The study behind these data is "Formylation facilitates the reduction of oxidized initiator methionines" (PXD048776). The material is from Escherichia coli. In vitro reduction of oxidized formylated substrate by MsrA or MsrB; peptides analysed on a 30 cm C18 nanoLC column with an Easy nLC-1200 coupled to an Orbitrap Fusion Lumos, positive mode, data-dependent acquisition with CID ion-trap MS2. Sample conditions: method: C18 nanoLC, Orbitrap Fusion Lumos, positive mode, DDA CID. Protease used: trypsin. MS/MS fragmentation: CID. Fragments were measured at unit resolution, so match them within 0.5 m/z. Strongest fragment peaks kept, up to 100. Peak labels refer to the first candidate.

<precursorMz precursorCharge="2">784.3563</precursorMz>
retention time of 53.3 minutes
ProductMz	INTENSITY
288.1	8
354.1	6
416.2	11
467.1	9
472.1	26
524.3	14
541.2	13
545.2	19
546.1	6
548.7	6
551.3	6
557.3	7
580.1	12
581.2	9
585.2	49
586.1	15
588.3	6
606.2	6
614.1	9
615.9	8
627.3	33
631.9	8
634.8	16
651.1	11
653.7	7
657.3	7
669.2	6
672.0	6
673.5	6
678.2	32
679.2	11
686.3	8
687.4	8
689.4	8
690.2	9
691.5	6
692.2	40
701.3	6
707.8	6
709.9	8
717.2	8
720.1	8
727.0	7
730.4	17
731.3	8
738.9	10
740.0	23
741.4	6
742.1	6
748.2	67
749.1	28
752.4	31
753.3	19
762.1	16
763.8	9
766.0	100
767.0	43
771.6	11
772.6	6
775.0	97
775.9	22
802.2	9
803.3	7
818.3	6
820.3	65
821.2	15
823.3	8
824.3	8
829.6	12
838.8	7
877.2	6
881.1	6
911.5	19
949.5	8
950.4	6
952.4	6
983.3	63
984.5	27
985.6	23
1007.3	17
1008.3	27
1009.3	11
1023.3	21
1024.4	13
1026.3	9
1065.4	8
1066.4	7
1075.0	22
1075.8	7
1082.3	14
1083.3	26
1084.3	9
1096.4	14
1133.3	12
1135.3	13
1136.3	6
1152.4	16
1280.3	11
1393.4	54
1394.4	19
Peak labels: y_2 +IR = 288.1, y_3 +Q = 416.2, y_4 +E = 545.2, y_5 +M[Oxidation] = 692.2, y_6 +Q = 820.3, y_7 +Y = 983.3, y_8 +L = 1096.4, y_8^2 = 548.7, y_9^2 +D = 606.2, y_10^2 +G = 634.8, y_11^2 +S = 678.2, b_5 = 472.1, b_6 +L = 585.2, b_7 +Y = 748.2, b_9 +QM[Oxidation] = 1023.3, b_10 +E = 1152.4, b_11 +Q = 1280.3, b_12 +I = 1393.4, b_10-17 = 1135.3, p-18^2 = 775.0, y_4 M+1 = 546.1, b_6 M+1 = 586.1, b_7 M+1 = 749.1, y_6 M+1 = 821.2, y_7 M+1 = 984.5, b_9 M+1 = 1024.4, b_10-17 M+1 = 1136.3, b_12 M+1 = 1394.4
Peptide call: [Gln->pyro-Glu]-QTSGDLYQM[Oxidation]EQIR, 0.99
Molecular formula: C65H102N18O25S; Monoisotopic mass: 1566.6984 Da; Explained intensity: 46%; Cleavages seen: 11 of 12; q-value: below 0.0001; Species: Escherichia coli; Neutral mass: 1566.698 Da